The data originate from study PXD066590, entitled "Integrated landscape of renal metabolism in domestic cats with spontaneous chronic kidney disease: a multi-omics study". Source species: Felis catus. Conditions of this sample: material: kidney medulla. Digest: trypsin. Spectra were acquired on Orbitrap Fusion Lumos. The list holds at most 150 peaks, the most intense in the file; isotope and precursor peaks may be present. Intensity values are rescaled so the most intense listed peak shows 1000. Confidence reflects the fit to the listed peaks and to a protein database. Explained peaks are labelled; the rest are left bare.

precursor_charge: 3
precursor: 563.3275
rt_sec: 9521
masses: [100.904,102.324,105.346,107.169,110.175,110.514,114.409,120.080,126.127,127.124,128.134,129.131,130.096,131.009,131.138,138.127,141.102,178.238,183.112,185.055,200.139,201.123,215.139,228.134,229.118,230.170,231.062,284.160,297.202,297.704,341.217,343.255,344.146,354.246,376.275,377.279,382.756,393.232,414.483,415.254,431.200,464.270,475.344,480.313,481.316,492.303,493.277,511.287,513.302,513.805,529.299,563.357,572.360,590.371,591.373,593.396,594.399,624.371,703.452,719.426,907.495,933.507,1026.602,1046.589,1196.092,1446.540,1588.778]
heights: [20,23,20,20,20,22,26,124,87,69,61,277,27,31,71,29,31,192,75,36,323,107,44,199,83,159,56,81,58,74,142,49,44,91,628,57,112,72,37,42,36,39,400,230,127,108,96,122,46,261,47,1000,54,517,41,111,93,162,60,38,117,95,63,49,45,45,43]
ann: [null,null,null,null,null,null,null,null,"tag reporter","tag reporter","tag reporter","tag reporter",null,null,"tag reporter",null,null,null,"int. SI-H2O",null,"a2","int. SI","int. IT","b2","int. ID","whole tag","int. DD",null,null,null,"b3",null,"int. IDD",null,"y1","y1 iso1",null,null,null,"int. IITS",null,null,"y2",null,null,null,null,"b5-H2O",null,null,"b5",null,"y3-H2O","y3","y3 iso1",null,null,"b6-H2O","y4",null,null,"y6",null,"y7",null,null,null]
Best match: NIITSIIDDLDVK(+229.16)
P(correct): 99%
Mods: a TMT 6/10/11-plex tag on K13; Calculated mass: 1686.9607 Da; Matched intensity: 52%; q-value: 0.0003; Source protein: VWFA domain-containing protein (COL6A6, A0ABI7ZNB0); Protein positions: 1776-1788; Taxon: Felis catus; Order not shown by the fragments: N1-I2, T4-S5